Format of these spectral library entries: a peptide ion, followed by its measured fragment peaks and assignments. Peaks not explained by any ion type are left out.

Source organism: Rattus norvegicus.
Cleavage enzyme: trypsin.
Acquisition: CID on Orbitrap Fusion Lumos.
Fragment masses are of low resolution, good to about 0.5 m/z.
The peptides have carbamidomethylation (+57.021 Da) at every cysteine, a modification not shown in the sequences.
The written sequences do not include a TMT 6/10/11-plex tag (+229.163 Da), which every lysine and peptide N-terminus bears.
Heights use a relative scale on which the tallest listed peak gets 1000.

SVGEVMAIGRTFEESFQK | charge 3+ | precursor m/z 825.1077
376.20 ... 696 y1
473.36 ... 702 b3
602.28 ... 708 b4
738.41 ... 810 y4
868.57 ... 961 b14++
903.54 ... 1000 b7
936.77 ... 932 y14++
996.70 ... 885 y6
1049.73 ... 942 b17++
Confidence: 99%